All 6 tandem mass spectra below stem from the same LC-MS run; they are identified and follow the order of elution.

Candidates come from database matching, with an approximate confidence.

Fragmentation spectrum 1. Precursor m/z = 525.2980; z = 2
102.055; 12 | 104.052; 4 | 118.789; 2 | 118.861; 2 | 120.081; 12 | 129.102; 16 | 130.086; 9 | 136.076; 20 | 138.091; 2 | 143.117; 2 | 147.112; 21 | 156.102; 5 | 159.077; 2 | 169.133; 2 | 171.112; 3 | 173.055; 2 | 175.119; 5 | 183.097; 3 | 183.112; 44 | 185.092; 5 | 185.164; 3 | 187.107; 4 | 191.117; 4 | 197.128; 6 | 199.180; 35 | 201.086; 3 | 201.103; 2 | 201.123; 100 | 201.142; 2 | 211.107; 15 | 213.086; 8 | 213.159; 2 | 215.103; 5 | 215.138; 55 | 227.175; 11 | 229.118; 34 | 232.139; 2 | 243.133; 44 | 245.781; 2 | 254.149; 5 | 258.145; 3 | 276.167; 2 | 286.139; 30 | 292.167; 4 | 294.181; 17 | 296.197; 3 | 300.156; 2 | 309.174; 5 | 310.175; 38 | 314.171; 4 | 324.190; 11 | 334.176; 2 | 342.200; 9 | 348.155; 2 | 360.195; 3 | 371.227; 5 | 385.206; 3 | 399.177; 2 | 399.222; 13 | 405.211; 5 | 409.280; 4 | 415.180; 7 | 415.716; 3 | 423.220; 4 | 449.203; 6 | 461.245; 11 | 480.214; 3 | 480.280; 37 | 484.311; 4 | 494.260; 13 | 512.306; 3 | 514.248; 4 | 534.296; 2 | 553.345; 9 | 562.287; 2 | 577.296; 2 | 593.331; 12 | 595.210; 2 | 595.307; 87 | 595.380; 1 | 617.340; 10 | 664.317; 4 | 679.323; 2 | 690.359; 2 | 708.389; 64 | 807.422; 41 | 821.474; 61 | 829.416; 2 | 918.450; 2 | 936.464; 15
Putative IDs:
1) EVLIDGLYK: firm, 99%
Fragment assignments: y(1) (147.11); y(2) (310.18); y(4) (480.28); y(5) (595.31); y(6) (708.39); y(7) (821.47); b(2) (229.12); b(3) (342.20); y(1)-18 (129.10); y(1)-17 (130.09); y(2)-18 (292.17); y(5)-18 (577.30); b(2)-18 (211.11); b(3)-18 (324.19); a(1) (102.06); a(2) (201.12); int(GL-28) (143.12); int(GL) (171.11); int(DG) (173.06); int(VL-28) (185.16); int(LI-28) (199.18); int(VL) (213.16); int(LI) (227.18); int(IDG) (286.14); int(GLY) (334.18); int(LIDG) (399.22); int(DGLY) (449.20); Y immonium (136.08)

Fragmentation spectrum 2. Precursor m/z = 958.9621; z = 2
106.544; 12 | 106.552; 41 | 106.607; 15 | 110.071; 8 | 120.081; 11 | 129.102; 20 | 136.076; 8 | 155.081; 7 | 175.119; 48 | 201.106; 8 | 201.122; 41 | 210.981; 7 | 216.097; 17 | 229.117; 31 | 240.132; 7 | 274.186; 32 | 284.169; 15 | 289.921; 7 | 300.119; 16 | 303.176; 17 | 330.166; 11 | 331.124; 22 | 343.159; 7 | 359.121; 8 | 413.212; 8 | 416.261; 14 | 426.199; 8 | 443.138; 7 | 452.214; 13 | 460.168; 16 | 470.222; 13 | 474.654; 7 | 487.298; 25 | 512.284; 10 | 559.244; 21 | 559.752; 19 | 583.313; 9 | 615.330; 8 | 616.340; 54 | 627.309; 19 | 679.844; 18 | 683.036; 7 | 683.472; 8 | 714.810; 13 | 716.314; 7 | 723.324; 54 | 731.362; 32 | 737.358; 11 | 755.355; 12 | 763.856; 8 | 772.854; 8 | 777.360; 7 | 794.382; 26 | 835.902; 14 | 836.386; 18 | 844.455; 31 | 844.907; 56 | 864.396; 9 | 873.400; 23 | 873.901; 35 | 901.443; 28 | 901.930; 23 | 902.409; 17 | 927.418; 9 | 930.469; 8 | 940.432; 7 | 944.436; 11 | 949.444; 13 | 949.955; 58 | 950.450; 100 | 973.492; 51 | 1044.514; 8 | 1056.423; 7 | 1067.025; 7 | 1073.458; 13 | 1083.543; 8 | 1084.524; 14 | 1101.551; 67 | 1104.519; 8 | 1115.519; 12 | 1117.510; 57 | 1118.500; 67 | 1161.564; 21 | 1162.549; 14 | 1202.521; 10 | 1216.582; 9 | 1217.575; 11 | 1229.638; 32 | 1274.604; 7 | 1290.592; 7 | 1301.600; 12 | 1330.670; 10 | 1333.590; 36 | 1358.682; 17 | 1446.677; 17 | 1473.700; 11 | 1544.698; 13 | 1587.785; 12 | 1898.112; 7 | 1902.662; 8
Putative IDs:
1) DITNDEKQELDEALQR: firm, 99%
Fragment assignments: y(1) (175.12); y(2) (303.18); y(3) (416.26); y(4) (487.30); y(5) (616.34); y(6) (731.36); y(7) (844.46); y(8) (973.49); y(9) (1101.55); y(10) (1229.64); y(10)^2 (615.33); y(11) (1358.68); y(11)^2 (679.84); y(12) (1473.70); y(12)^2 (737.36); y(13) (1587.79); y(13)^2 (794.38); y(14)^2 (844.91); y(15)^2 (901.44); b(2) (229.12); b(3) (330.17); b(5) (559.24); b(8) (944.44); b(9) (1073.46); b(11) (1301.60); y(9)-18 (1083.54); y(9)-17 (1084.52); y(14)-18^2 (835.90); y(14)-17^2 (836.39); b(4)-18 (426.20); b(8)-17 (927.42); a(2) (201.12); precursor-18^2 (949.96); precursor-17^2 (950.45); int(TN) (216.10); int(TND) (331.12); int(NDE) (359.12); int(TNDE) (460.17)

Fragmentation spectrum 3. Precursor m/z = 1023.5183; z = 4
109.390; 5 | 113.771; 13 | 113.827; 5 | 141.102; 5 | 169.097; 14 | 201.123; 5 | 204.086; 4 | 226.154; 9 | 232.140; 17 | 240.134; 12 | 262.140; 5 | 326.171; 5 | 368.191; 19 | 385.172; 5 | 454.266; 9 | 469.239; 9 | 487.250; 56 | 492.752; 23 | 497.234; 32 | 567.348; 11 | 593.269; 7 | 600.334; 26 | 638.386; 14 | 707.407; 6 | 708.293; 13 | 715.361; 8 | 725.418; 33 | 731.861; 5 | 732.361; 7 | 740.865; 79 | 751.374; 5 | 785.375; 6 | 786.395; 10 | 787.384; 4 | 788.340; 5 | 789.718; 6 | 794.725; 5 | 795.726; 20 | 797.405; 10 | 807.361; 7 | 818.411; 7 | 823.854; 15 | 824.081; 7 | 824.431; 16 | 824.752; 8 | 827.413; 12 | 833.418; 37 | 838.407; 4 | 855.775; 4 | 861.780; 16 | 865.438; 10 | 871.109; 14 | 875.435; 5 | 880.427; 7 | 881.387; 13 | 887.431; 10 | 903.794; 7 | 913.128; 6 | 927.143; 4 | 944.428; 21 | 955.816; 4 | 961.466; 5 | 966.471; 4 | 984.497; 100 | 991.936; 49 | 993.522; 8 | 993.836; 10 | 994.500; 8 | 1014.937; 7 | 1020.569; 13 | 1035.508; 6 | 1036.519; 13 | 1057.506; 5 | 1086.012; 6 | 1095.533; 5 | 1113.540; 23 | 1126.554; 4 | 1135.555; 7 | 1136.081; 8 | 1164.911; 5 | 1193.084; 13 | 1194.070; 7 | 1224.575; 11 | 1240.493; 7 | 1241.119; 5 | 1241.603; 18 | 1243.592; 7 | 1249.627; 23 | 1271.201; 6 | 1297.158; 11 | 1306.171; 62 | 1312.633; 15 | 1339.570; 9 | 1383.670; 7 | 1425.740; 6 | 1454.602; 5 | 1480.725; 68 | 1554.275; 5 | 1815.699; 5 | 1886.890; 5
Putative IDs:
1) KPEVIASPPTPAEQHDEKDTVDILPAAQEPTADLPQDK: firm, 99%
Fragment assignments: y(2) (262.14); y(4) (487.25); y(5) (600.33); y(6) (715.36); y(7) (786.40); y(9) (984.50); y(9)^2 (492.75); y(10) (1113.54); y(11) (1241.60); y(12) (1312.63); y(13) (1383.67); y(14) (1480.73); y(14)^2 (740.87); y(15)^2 (797.41); b(2) (226.15); b(4) (454.27); b(5) (567.35); b(6) (638.39); b(7) (725.42); b(10) (1020.57); b(19)^2 (1035.51); b(21)^2 (1135.56); b(22)^2 (1193.08); b(22)^3 (795.73); b(23)^2 (1249.63); b(23)^3 (833.42); b(24)^2 (1306.17); b(24)^3 (871.11); b(26)^3 (927.14); b(27)^2 (1425.74); b(29)^2 (1554.28); b(29)^3 (1036.52); y(4)-18 (469.24); y(10)-18 (1095.53); y(11)-17 (1224.58); y(14)-18^2 (731.86); y(14)-17^2 (732.36); b(3)-18^2 (169.10); b(7)-18 (707.41); b(21)-18^2 (1126.55); b(23)-17^2 (1241.12); b(24)-18^2 (1297.16); int(TV) (201.12); int(PAA) (240.13); int(PEV) (326.17); int(PAAQ) (368.19); int(PTAD) (385.17); int(PAAQE) (497.23)

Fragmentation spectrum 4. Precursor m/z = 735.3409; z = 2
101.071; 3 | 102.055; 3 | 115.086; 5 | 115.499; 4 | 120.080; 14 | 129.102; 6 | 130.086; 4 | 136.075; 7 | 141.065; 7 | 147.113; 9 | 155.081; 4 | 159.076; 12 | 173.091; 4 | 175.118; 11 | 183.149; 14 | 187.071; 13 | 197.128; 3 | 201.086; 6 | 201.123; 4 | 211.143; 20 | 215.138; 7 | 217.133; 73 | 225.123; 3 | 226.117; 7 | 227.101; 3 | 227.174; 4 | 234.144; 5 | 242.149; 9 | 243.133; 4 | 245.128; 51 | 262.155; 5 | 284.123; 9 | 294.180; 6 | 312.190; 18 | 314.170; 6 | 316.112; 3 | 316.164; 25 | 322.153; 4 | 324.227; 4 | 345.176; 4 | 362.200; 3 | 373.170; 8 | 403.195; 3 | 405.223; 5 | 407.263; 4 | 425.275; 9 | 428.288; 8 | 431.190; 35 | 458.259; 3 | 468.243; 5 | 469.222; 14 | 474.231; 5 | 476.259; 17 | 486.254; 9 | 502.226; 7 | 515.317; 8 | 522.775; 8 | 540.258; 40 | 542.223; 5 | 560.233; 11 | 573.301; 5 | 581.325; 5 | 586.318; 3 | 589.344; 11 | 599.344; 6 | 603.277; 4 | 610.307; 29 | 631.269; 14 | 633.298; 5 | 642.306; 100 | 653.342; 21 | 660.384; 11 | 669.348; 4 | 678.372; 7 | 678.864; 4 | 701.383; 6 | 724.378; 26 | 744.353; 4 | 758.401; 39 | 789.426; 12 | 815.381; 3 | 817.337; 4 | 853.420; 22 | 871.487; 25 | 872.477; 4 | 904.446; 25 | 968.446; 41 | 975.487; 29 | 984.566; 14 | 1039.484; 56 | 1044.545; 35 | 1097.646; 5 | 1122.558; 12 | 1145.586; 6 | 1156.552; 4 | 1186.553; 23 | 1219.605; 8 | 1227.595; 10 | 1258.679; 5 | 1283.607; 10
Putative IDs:
1) GEPFADEAIAFM[+15.9949]R: firm, 99%
Fragment assignments: y(1) (175.12); y(2) (322.15); y(3) (469.22); y(4) (540.26); y(5) (653.34); y(6) (724.38); y(7) (853.42); y(8) (968.45); y(9) (1039.48); y(10) (1186.55); y(11) (1283.61); y(11)^2 (642.31); b(2) (187.07); b(3) (284.12); b(4) (431.19); b(5) (502.23); b(8) (817.34); y(3)-64 (405.22); y(4)-64 (476.26); y(5)-64 (589.34); y(6)-64 (660.38); y(7)-64 (789.43); y(8)-64 (904.45); y(9)-64 (975.49); y(10)-64 (1122.56); y(11)-64 (1219.61); y(11)-64^2 (610.31); y(11)-18^2 (633.30); a(2) (159.08); a(4) (403.20); a(5) (474.23); int(EAI) (314.17); int(ADE) (316.11); int(PFA) (316.16); int(PFADE) (560.23); int(PFADEA) (631.27); E immonium (102.06); F immonium (120.08)
Probable co-eluting peptide: ATAELLLGADSPAIK (2+, m/z 735.41): y(1) (147.11); b(2) (173.09); b(4) (373.17); y(4) (428.29); b(5) (486.25); y(5) (515.32); y(7) (701.38); y(8) (758.40); y(9) (871.49); y(10) (984.57); y(11) (1097.65)

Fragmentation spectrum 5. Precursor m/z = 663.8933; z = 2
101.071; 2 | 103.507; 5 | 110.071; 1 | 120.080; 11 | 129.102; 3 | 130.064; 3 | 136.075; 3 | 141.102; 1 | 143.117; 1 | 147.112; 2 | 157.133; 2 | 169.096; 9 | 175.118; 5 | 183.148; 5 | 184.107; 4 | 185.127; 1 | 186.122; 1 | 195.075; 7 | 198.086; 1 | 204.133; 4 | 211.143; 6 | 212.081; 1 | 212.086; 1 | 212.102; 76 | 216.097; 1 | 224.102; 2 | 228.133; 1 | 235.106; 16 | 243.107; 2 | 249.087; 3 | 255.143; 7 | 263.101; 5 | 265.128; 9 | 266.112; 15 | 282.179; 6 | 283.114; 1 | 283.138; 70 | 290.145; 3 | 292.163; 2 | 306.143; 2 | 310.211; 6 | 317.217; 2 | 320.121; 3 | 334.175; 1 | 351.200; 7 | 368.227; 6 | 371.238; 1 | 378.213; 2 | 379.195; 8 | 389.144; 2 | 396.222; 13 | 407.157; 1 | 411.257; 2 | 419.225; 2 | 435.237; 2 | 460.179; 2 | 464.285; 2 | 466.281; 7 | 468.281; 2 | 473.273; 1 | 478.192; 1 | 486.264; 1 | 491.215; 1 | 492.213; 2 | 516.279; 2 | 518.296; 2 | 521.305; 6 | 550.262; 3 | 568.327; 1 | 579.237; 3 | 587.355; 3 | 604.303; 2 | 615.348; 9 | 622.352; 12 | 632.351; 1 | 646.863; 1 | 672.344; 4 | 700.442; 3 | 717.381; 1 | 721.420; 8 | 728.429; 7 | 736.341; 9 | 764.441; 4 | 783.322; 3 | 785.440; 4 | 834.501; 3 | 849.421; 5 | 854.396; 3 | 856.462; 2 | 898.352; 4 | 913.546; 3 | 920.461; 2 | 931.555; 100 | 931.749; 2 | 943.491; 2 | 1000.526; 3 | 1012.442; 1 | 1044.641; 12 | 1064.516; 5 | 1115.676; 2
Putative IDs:
1) NPAIPIVTGFLGK: firm, 99%
Fragment assignments: y(1) (147.11); y(2) (204.13); y(3) (317.22); y(4) (464.29); y(5) (521.31); y(6) (622.35); y(7) (721.42); y(8) (834.50); y(9) (931.56); y(9)^2 (466.28); y(10) (1044.64); y(11) (1115.68); b(2) (212.10); b(3) (283.14); b(4) (396.22); y(1)-18 (129.10); y(2)-18 (186.12); y(9)-18 (913.55); b(2)-17 (195.08); b(3)-18 (265.13); b(3)-17 (266.11); b(4)-18 (378.21); b(4)-17 (379.20); a(2) (184.11); a(3) (255.14); a(4) (368.23); int(PA-28) (141.10); int(AI-28) (157.13); int(PA) (169.10); int(IP-28) (183.15); int(AI) (185.13); int(IP) (211.14); int(PAI) (282.18); int(TGF) (306.14); int(PIV) (310.21); int(PIVT) (411.26); int(TGFL) (419.23); int(PIVTG) (468.28); int(PIVTGF) (615.35); F immonium (120.08)

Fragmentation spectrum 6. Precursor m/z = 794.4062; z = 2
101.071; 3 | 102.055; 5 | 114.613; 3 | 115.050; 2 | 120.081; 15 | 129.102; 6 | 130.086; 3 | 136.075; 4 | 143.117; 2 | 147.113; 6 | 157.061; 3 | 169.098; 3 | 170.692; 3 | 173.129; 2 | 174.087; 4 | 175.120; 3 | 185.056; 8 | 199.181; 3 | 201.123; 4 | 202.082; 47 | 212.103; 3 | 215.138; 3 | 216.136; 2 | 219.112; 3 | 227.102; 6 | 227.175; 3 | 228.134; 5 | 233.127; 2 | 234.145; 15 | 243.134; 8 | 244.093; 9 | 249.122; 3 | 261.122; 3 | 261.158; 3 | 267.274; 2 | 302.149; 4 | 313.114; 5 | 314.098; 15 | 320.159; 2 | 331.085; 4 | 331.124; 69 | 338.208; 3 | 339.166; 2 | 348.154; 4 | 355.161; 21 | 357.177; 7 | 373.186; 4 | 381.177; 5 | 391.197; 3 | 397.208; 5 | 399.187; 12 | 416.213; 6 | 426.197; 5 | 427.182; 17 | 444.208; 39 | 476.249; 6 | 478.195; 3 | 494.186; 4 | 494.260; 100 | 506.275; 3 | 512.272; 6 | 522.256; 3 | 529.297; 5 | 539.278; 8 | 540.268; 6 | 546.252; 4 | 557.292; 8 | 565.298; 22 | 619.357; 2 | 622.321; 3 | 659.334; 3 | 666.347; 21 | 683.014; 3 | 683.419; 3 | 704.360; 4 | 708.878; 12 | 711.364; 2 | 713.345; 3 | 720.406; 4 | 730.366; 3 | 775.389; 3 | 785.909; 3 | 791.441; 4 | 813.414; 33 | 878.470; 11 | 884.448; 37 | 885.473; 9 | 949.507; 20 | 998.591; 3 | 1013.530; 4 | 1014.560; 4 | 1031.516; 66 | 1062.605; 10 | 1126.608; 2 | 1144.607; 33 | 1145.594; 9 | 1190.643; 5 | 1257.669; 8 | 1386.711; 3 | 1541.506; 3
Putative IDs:
1) SNELLFAFTAPYSK: firm, 99%
Fragment assignments: y(1) (147.11); y(2) (234.15); y(3) (397.21); y(4) (494.26); y(5) (565.30); y(6) (666.35); y(7) (813.41); y(8) (884.45); y(9) (1031.52); y(10) (1144.61); b(2) (202.08); b(3) (331.12); b(4) (444.21); b(5) (557.29); b(6) (704.36); y(1)-18 (129.10); y(1)-17 (130.09); y(2)-18 (216.14); y(4)-18 (476.25); b(2)-17 (185.06); b(3)-18 (313.11); b(3)-17 (314.10); b(4)-18 (426.20); b(4)-17 (427.18); b(5)-18 (539.28); b(5)-17 (540.27); a(2) (174.09); a(4) (416.21); a(5) (529.30); int(AP) (169.10); int(LL-28) (199.18); int(EL-28) (215.14); int(FA) (219.11); int(LL) (227.18); int(PY-28) (233.13); int(EL) (243.13); int(NE) (244.09); int(FT) (249.12); int(PY) (261.12); int(LF) (261.16); int(AFT-18) (302.15); int(AFT) (320.16); int(NEL-18) (339.17); int(PYS) (348.15); int(NEL) (357.18); int(AFTA) (391.20); E immonium (102.06); F immonium (120.08); Y immonium (136.08)
Probable co-eluting peptide: ATPEQIASATLAM[+15.9949]LR (2+, m/z 794.92): y(1) (175.12); b(4) (399.19); y(4) (506.28); y(5) (619.36); b(7) (711.36); y(6) (720.41); y(7) (791.44); y(8) (878.47); y(9) (949.51)

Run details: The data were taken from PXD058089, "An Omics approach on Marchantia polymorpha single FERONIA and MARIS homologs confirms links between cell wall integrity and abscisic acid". Sample from Marchantia polymorpha. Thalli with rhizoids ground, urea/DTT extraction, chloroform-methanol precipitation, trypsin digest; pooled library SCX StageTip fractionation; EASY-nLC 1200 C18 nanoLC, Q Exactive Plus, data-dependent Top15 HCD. Experimental condition: run type: fraction series; material: thallus with rhizoids; pooled conditions: Tak-1, Tak-2, Mpfer-1, Mpmri-1; extract: strong cation exchange fractionation; fraction: SCX fraction 6. Proteins were digested with trypsin. Mass spectrometer Q Exactive Plus, fragmentation HCD.